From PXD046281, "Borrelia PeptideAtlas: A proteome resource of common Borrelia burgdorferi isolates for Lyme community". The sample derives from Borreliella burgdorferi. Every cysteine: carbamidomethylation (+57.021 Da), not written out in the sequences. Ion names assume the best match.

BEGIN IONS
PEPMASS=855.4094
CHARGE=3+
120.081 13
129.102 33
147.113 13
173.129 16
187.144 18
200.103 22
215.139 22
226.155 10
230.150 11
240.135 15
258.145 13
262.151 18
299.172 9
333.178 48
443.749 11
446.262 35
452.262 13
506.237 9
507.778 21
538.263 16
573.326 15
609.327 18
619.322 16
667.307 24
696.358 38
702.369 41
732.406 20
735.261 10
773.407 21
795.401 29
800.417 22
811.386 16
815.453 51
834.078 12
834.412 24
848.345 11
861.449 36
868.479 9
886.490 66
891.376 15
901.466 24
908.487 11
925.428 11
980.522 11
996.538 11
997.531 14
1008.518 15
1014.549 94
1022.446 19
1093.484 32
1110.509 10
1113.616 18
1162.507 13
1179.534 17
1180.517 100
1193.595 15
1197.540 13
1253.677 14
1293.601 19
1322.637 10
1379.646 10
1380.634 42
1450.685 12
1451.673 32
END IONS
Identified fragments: y2 262.151, y4 538.263, y5 667.307, y6 795.401, y7 908.487, y10 1193.595, y11 1322.637, b4 506.237, b5 619.322, b6 732.406, b7 861.449, b8 1008.518, y12-H2O 1451.673, a8 980.522, precursor-CH4SO³⁺ 834.078, immonium F 120.081, precursor-CH4SO³⁺ iso1 834.412
Sequence: GRYEIIEFSM[Oxidation]EGNNLKEFESR (0.99)
Modifications: oxidation on M10; Chemical formula: C111H170N30O38S; Explained intensity: 22%; Bond coverage: 12 of 20; Precursor neutral mass: 2563.206 Da; Order not shown by the fragments: G1-E4, S9-M10, G12-N14, F18-E19, S20-R21